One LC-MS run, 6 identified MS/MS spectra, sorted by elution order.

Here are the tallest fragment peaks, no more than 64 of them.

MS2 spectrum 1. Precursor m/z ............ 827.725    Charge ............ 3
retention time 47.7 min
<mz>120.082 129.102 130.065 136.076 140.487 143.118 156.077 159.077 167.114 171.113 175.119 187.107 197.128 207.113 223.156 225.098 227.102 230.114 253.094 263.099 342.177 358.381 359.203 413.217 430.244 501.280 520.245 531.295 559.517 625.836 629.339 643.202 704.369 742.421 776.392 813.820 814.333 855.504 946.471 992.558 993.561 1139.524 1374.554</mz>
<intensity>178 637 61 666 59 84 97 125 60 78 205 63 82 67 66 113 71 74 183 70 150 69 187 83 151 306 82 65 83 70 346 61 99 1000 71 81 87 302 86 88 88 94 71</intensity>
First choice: DAYKDDHSVDIDDHILQAAPSR
How sure: good, 90%
Molecular formula: C105H161N31O39
Matched intensity: 62%
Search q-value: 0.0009
Labelled peaks: y7 at 742.421; imm(Y) at 136.076; y6 at 629.339; y5 at 501.280; y8 at 855.504; y1 at 175.119; y3 at 359.203; int DH at 253.094; y4 at 430.244; y3-17 at 342.177; a2 at 159.077; int HS at 225.098; y20-17(2+) at 1139.524; y9 iso1 at 993.561; y9 at 992.558; y4-17 at 413.217; y4-17(2+) at 207.113; int SV at 187.107

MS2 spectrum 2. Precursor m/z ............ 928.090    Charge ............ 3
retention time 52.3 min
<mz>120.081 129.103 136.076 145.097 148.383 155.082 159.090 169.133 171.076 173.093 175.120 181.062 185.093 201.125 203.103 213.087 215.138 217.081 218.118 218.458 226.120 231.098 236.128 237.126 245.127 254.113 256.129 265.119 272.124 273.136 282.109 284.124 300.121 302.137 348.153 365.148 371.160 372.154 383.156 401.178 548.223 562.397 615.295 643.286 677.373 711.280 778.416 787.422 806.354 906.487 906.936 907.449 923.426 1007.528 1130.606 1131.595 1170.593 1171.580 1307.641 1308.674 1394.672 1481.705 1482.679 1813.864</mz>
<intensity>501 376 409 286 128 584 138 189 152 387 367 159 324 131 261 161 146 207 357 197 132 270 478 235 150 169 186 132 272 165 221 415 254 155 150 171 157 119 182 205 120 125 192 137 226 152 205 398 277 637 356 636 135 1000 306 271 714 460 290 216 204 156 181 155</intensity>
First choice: ATESTTYTDPSFSSHYTGATNAGFIR
How sure: good, 90%
Molecular formula: C121H176N32O44
Matched intensity: 54%
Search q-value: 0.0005
Labelled peaks: y10 at 1007.528; y11 at 1170.593; y9 at 906.487; b2-18 at 155.082; imm(F) at 120.081; b3-18 at 284.124; imm(Y) at 136.076; b2 at 173.093; y1 at 175.120; y17(2+) at 906.936; int PS at 185.093; y12 at 1307.641; a2 at 145.097; int TE at 231.098; int TT at 203.103; int DPS at 300.121; int TY-28 at 237.126; y6 at 677.373; int DPS-18 at 282.109; int ES at 217.081; y7 at 778.416; y13 at 1394.672; int DP at 213.087; b4-18 at 371.160; y14 at 1481.705; b3 at 302.137; int PSFSSH at 643.286; int TY at 265.119

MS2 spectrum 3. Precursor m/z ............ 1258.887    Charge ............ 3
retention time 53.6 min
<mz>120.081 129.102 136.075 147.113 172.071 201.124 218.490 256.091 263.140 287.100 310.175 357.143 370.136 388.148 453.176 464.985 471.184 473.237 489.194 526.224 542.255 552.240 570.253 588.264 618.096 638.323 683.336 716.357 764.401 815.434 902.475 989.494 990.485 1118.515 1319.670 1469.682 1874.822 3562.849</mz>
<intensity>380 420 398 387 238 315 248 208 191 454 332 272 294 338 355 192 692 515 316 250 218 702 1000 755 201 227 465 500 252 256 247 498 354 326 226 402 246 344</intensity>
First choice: GGGDTTVIGGPSGDDGGNSAEVEFESTYESSVKDYYK
How sure: good, 85%
Molecular formula: C160H236N40O66
Matched intensity: 72%
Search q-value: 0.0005
Labelled peaks: b7-18 at 570.253; b7 at 588.264; b6-18 at 471.184; y3 at 473.237; y5 at 716.357; y8 at 989.494; b8-18 at 683.336; b4 at 287.100; y1-18 at 129.102; y12 at 1469.682; imm(Y) at 136.075; y1 at 147.113; imm(F) at 120.081; b5 at 388.148; y2 at 310.175; y9 at 1118.515; b6 at 489.194; int TV at 201.124; b5-18 at 370.136; int PSGD at 357.143; y6 at 815.434; y7 at 902.475; y15 at 1874.822; b3 at 172.071

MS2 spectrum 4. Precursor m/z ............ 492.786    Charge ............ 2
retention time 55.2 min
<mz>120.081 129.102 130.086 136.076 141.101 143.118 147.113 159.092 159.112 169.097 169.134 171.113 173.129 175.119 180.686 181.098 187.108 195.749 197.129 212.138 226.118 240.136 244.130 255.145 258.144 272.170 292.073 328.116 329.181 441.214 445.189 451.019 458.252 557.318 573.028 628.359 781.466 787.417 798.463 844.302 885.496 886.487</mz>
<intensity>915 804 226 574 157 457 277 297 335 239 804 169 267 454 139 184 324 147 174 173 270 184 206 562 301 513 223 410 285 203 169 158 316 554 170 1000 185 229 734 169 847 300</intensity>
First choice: VSGLAVWPR
How sure: firm, 99%
Molecular formula: C46H73N13O11
Matched intensity: 53%
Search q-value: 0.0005
Labelled peaks: y5 at 628.359; y8 at 885.496; y7 at 798.463; y2-17 at 255.145; y4 at 557.318; y2 at 272.170; int GL-28 at 143.118; y1 at 175.119; a2 at 159.112; b2 at 187.108; y3 at 458.252; int SGL at 258.144; imm(W) at 159.092; int SGLA at 329.181; b3-18 at 226.118; b2-18 at 169.097; b3 at 244.130; int SGL-18 at 240.136; int GL at 171.113

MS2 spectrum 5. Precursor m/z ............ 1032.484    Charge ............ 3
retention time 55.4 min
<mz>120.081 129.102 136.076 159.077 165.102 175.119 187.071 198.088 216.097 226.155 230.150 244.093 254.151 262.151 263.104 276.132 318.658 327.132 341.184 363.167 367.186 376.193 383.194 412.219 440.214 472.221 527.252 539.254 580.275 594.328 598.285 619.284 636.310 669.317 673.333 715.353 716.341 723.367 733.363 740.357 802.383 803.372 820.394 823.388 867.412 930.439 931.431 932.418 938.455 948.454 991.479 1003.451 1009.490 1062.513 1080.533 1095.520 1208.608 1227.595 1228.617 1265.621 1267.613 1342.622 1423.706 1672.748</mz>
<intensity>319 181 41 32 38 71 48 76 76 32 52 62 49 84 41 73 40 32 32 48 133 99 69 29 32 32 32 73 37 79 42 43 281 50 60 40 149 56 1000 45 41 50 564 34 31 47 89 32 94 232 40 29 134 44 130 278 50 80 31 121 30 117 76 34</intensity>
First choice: [-17.0265]-QTKPGVEGSAAAFDSGGEGTGLFQSPPYNSR
How sure: firm, 99%
Molecular formula: C134H199N37O48
Matched intensity: 89%
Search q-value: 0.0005
Labelled peaks: y6 at 733.363; y7 at 820.394; imm(F) at 120.081; y5 at 636.310; y9 at 1095.520; y8 at 948.454; y6-17 at 716.341; b11 at 1009.490; y6(2+) at 367.186; b12 at 1080.533; y11 at 1265.621; b14 at 1342.622; y3 at 376.193; b10 at 938.455; y8-17 at 931.431; y2 at 262.151; b13 at 1227.595; b6 at 594.328; int QS at 216.097; int QS-18 at 198.088; y13 at 1423.706; int FQ at 276.132; y4 at 539.254; y1 at 175.119; int PGVE at 383.194; int GGE at 244.093; b7 at 723.367; int TK at 230.150; y10 at 1208.608; y7-17 at 803.372; int PGV at 254.151; int EG at 187.071; int FQS at 363.167; y8-18 at 930.439; b12-18 at 1062.513; y5-17 at 619.284; y7-18 at 802.383; imm(Y) at 136.076; int FD at 263.104; b11-18 at 991.479; y5(2+) at 318.658; y6-18 at 715.353; b18 at 1672.748; int PGVEG at 440.214; b3 at 341.184; int SA at 159.077; int PPYN at 472.221; int KP at 226.155; b9 at 867.412

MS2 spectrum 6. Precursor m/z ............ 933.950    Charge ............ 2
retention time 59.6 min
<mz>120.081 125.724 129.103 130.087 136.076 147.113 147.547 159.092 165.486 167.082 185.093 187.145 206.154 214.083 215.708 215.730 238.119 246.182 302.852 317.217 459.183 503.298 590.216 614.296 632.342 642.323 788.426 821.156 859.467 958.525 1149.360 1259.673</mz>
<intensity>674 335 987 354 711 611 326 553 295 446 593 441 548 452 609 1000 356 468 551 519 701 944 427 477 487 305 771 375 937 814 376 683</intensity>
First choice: SSGSGTMSDVVAGVEWAVK
How sure: firm, 99%
Molecular formula: C79H127N21O29S
Matched intensity: 54%
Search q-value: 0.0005
Labelled peaks: y1-18 at 129.103; y4 at 503.298; y8 at 859.467; y9 at 958.525; y7 at 788.426; b6-18 at 459.183; y12 at 1259.673; y1 at 147.113; imm(W) at 159.092; y3 at 317.217; y5 at 632.342; y2 at 246.182; b3-18 at 214.083; b7-18 at 590.216; y1-17 at 130.087

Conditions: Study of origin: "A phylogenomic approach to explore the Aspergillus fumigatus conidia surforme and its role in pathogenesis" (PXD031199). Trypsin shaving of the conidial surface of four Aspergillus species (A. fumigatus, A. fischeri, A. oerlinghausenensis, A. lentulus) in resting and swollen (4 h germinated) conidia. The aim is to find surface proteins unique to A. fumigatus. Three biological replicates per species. Sample details: material: conidial surface peptides (trypsin shaving); medium: potato dextrose agar. Proteolysis: trypsin. Data acquired on Q Exactive HF.